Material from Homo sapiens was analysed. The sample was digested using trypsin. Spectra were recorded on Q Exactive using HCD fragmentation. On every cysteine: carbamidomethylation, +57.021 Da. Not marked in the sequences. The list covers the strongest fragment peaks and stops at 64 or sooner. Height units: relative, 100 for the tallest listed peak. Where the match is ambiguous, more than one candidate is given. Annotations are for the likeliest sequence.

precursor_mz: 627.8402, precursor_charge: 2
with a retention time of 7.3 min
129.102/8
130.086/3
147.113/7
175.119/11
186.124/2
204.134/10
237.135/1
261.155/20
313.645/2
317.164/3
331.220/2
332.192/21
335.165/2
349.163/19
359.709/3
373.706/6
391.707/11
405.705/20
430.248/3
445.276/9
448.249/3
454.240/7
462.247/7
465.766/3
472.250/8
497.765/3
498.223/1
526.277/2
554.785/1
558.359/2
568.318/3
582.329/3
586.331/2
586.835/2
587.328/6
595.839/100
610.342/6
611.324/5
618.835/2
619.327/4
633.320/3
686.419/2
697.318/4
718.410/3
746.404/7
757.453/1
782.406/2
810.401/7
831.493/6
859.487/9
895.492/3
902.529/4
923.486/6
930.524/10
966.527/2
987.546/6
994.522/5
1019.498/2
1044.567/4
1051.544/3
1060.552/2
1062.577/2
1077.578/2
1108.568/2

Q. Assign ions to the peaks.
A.
147.11	y1 +K
204.13	y2 +G
261.16	y3 +G
332.19	y4 +A
445.28	y5 +I
558.36	y6 +I
686.42	y8 +GA
757.45	y9 +A
498.22	b4
313.65	b6²⁺ +AG
697.32	b7 +A
349.16	b7²⁺
810.40	b8 +I
405.71	b8²⁺
923.49	b9 +I
462.25	b9²⁺
994.52	b10 +A
497.77	b10²⁺
1051.54	b11 +G
526.28	b11²⁺
1108.57	b12 +G
554.79	b12²⁺
129.10	y1-H2O
130.09	y1-NH3
186.12	y2-H2O
633.32	b7-CH4SO
746.40	b8-CH4SO
859.49	b9-CH4SO
930.52	b10-CH4SO
987.55	b11-CH4SO
1044.57	b12-CH4SO
782.41	a8
895.49	a9
966.53	a10
595.84	p-CH4SO²⁺
618.84	p-H2O²⁺
619.33	p-NH3²⁺

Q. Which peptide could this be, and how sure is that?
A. RM(+15.99)GHAGAIIAGGK (near certain)

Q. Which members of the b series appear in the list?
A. b4, b6, b7, b8, b9, b10, b11 and b12.